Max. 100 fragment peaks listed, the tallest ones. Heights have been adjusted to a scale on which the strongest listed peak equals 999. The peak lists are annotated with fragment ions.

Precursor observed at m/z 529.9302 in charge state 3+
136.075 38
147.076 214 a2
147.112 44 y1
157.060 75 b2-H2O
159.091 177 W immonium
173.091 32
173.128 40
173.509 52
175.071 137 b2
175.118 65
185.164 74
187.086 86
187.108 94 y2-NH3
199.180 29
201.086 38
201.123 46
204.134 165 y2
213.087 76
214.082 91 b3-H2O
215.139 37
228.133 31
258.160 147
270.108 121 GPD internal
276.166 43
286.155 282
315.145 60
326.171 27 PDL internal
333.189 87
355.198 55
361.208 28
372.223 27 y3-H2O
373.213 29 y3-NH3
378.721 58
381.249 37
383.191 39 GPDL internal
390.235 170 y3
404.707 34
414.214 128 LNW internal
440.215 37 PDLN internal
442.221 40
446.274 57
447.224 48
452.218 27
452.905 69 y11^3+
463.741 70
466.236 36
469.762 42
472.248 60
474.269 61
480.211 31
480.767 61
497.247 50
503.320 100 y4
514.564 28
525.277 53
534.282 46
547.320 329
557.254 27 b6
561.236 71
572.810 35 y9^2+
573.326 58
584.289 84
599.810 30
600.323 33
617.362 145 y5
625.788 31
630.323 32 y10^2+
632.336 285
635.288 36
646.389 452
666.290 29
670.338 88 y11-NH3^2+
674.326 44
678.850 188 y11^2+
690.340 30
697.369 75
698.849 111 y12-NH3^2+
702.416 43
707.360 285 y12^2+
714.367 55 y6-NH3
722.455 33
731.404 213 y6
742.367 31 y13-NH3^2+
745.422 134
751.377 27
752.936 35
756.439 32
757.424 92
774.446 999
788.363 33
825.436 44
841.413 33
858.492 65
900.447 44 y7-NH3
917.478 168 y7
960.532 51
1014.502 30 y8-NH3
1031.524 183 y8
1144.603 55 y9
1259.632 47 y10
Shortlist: {"SSGPDLNWNNLK(+58.01)GK": "likely, 75%"}

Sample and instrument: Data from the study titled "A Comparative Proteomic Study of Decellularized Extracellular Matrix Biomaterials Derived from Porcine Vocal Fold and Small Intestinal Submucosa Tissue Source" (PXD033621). The sample analysed here came from Sus scrofa. Protease for the digest: trypsin. Instrument used: Orbitrap Fusion.